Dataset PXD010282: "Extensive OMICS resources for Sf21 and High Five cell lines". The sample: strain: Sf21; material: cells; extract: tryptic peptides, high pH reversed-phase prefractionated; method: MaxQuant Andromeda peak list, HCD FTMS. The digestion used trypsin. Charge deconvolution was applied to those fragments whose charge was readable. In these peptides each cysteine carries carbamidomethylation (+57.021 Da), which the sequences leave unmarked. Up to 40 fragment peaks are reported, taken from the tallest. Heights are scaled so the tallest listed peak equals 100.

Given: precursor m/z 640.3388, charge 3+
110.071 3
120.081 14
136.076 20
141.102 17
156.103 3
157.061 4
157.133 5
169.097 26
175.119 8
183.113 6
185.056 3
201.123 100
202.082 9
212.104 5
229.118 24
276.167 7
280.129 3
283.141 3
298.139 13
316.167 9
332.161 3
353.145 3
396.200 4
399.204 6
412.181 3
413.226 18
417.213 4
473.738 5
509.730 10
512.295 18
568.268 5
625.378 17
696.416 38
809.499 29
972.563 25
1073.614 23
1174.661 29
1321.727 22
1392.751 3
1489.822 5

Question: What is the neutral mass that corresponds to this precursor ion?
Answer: From (m/z − 1.00728) × 3 we get 1917.995 Da.

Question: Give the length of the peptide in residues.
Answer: It has 17 residues.

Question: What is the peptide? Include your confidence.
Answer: DLSNPAFTTYLALVHTR, probability 99%

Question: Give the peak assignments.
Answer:
immonium H: 110.071
immonium F: 120.081
immonium Y: 136.076
int PA-CO: 141.102
int PA: 169.097
y1: 175.119
a2: 201.123
int SN: 202.082
int NP: 212.104
b2: 229.118
y2: 276.167
int NPA: 283.141
b3-H2O: 298.139
int PAF: 316.167
y3-NH3: 396.200
b4-H2O: 412.181
y3: 413.226
int PAFT: 417.213
y4: 512.295
y5: 625.378
y6: 696.416
y7: 809.499
y8: 972.563
y9: 1073.614
y10: 1174.661
y11: 1321.727
y13: 1489.822

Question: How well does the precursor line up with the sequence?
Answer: Calculated m/z 640.3389 implies an error of -0.2 ppm.

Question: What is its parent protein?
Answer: glutamate synthase (NADH) (LOC118262156, A0A9R0EEA1, Spodoptera frugiperda), residues 210 to 226 (not unique: other genes encoding it, 1).

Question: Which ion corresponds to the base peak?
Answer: The ion a2 accounts for m/z 201.123: the first 2 residues (DL), charge 1+, minus CO.

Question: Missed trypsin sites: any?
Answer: None present.